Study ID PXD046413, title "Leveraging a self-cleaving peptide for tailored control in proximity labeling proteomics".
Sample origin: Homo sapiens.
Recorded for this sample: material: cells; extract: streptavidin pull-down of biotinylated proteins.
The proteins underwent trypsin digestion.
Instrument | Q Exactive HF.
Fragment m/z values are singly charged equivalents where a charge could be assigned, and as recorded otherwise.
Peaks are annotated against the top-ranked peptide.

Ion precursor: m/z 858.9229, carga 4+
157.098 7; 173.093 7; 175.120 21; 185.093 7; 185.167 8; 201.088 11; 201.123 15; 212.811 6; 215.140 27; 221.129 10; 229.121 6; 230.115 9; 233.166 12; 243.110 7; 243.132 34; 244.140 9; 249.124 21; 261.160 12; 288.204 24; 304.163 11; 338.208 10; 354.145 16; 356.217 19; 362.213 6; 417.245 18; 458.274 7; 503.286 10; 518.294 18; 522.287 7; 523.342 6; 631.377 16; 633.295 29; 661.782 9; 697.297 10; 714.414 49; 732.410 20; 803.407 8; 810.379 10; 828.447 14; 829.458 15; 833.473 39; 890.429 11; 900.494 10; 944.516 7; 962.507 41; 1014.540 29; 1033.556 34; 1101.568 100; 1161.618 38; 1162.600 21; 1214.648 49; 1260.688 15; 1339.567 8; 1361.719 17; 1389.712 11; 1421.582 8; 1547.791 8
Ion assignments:
* 175.120 = y1
* 288.204 = y2
* 354.145 = b2
* 417.245 = y3
* 518.294 = y4
* 631.377 = y5
* 697.297 = b5
* 714.414 = y6-18
* 810.379 = b6
* 833.473 = y7
* 944.516 = y8-18
* 962.507 = y8
* 1033.556 = y9
* 1161.618 = y11
* 1260.688 = y12
* 1339.567 = b11-18
* 1389.712 = y13
* 1547.791 = y15
Possible sequences:
#1 YW[+3.9949]SQQIEESTTVVTTQSAEVGAAETTLTELR - strong
PTMs: oxidation to kynurenine on W2 | Molecular formula: C146H234N38O57 | From protein: Keratin, type I cytoskeletal 18 (KRT18, P05783) | Location: 270-300 | Species: Homo sapiens | Measured neutral mass: 3431.662 Da | Order taken from the database: Y1-W2, S3-Q5, E7-Q16, S17-A18, G21-A22